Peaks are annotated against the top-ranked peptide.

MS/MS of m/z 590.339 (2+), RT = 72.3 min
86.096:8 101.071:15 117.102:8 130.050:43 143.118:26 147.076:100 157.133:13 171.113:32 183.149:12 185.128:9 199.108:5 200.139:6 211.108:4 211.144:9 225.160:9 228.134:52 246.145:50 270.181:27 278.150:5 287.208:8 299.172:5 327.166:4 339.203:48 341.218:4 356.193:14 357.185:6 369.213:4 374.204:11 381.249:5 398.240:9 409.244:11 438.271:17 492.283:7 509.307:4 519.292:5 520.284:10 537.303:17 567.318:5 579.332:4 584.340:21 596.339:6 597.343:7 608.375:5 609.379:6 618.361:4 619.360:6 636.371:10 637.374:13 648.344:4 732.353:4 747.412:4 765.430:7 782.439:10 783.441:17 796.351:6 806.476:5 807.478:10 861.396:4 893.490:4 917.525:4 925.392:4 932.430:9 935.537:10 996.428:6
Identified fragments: immonium L/I at 86.096 | immonium Q at 101.071 | y1-NH3 at 130.050 | a2 at 143.118 | y1 at 147.076 | b2 at 171.113 | int PI-CO at 183.149 | int PT at 199.108 | int PI at 211.144 | y2-H2O at 228.134 | y2 at 246.145 | b3 at 270.181 | int QPT at 327.166 | int PIQ at 339.203 | int IVQ at 341.218 | y3-H2O at 356.193 | y3 at 374.204 | b4 at 398.240 | int PTPI at 409.244 | int IVQP at 438.271 | int PTPIQ at 537.303 | y5-NH3 at 567.318 | y5 at 584.340 | b6 at 596.339 | int PTPIQV at 636.371 | y7 at 782.439 | b8 at 806.476
First choice: GIVQPTPIQVQ
P(correct): 0.99
Alternative assignments: nothing close
Mods: none
Monoisotopic mass: 1178.6659 Da
Explained intensity: 70%
Bonds covered: 7 of 10
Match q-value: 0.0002
Organism: Arabidopsis thaliana
Measured neutral mass: 1178.663 Da
Order taken from the database: G1-I2, P5-T6, P7-I8

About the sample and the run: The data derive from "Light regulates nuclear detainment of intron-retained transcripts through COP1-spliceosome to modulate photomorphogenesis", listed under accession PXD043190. The sample under study is from Arabidopsis thaliana. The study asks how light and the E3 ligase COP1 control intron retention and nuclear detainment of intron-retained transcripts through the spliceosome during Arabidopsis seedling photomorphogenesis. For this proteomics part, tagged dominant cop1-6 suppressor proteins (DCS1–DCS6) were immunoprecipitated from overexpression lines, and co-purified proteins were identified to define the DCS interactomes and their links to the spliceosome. The sample: genotype: DCS2 overexpression (YFP tag); treatment: immunoprecipitation bait DCS2 (YFP tag). Peptides were produced with trypsin as the protease. Instrument: Orbitrap Fusion (fragmentation by HCD).